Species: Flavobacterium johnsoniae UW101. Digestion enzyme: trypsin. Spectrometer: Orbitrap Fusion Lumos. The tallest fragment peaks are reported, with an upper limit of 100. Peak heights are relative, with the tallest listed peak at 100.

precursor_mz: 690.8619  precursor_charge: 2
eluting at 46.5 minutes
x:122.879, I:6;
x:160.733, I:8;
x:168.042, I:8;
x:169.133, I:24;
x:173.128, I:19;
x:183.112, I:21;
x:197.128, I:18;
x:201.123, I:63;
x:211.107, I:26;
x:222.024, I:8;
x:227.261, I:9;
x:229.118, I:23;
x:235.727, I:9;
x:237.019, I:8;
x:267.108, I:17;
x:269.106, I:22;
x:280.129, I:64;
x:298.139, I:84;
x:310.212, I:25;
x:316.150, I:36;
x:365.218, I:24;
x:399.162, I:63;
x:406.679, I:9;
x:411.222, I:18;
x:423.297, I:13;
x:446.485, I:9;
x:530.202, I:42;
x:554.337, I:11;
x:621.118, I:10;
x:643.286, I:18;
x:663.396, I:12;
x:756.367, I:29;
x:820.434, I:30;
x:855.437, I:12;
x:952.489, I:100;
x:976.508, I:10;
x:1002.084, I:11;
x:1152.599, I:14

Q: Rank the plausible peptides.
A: {"EVSIPVLIMHEN": 0.99}

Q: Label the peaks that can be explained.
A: internal PV-CO 169.13, internal PV 197.13, a2 201.12, b2-H2O 211.11, b2 229.12, internal HE 267.11, internal MH 269.11, b3-H2O 298.14, internal IPV 310.21, b3 316.15, y3 399.16, b4-H2O 411.22, internal IPVL 423.30, y4 530.20, internal PVLIM 554.34, y5 643.29, y6 756.37, y7 855.44, y8 952.49, y10 1152.60

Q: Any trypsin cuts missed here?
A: There are none.

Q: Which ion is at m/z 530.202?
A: mz=530.202; ion=y4; description=the last 4 residues (MHEN), charge 1+